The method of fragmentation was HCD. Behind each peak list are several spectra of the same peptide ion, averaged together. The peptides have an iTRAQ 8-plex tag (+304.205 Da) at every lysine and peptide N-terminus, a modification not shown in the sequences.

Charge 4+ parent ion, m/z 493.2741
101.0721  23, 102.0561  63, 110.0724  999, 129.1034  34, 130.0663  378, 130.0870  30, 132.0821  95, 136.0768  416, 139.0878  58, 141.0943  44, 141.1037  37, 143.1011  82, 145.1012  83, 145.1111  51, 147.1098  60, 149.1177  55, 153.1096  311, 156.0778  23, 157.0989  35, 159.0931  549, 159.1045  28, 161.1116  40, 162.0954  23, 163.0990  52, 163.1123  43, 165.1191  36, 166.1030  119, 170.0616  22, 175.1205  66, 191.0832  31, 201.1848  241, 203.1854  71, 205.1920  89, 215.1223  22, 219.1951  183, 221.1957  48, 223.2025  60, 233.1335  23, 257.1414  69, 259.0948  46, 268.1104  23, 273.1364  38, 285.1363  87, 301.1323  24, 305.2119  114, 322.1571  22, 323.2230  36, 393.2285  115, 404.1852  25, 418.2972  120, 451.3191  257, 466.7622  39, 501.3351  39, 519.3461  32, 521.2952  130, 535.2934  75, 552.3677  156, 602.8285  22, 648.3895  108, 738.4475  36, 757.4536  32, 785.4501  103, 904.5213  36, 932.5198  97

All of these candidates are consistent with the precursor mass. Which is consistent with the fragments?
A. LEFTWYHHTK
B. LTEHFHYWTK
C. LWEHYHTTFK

Answer: B (LTEHFHYWTK). Ion matches (b and y): 3 for A, 11 for B and 2 for C.

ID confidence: 99%
Peaks accounted for:
y1: 451.32
y2: 552.37
y3: 738.45
b1: 418.30
b2: 519.35
b3: 648.39
b4: 785.45
b4^2+: 393.23
b5: 932.52
b5^2+: 466.76
b6^2+: 535.29
b2-H2O: 501.34
a4: 757.45
a5: 904.52
int(HF-CO): 257.14
int(HY-CO): 273.14
int(HF): 285.14
int(HY): 301.13
imm E: 102.06
imm H: 110.07
imm Y: 136.08
imm W: 159.09
tag ion: 305.21